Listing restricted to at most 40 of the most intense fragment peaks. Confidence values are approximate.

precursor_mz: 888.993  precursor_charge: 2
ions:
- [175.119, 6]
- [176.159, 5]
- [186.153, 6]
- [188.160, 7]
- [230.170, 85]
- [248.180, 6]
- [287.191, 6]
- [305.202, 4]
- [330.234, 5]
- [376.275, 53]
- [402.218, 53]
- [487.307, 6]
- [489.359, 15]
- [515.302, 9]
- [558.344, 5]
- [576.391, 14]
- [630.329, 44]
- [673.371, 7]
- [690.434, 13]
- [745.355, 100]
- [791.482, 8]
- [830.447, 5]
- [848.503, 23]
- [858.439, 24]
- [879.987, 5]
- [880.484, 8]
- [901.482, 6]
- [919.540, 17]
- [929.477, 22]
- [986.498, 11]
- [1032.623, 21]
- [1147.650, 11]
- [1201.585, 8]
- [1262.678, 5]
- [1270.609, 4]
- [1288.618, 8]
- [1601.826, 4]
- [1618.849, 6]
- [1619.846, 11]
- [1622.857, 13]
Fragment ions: y(1) +K(tmt) = 376.275; y(2) +L = 489.359; y(3) +S = 576.391; y(4) +N = 690.434; y(5) +T = 791.482; y(6) +G = 848.503; y(7) +A = 919.540; y(8) +L = 1032.623; y(9) +D = 1147.650; y(10) +D = 1262.678; b(1) +(tmt)-G = 287.191; b(2) +D = 402.218; b(3) +L = 515.302; b(4) +D = 630.329; b(5) +D = 745.355; b(6) +L = 858.439; b(7) +A = 929.477; b(8) +G = 986.498; b(10) +TN = 1201.585; b(11) +S = 1288.618; b(11)-H2O = 1270.609; a(3) = 487.307; a(6) = 830.447; a(7) = 901.482; p-H2O^2 = 879.987; p-NH3^2 = 880.484; tag ion = 230.170
Call: (tmt)-GDLDDLAGTNSLK(tmt)
Certainty: confident, 99%
Not ruled out: none
Modified residues: a TMT 6/10/11-plex tag on the N-terminus and a TMT 6/10/11-plex tag on K13; Calculated monoisotopic mass: 1775.9671 Da; Intensity explained: 87%; Cleavages seen: 12 of 12; Observed mass: 1775.971 Da; Order taken from the database: none

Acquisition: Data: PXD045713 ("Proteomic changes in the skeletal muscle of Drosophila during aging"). Taxonomy: Drosophila melanogaster. Sample details: run type: fraction series; strain: w1118; material: thorax (skeletal muscle), male; mixed conditions: age 1 week and 8 weeks; fraction: 10. Digestion enzyme: trypsin. The fragmentation method was HCD, and the measurements were made on Orbitrap Fusion.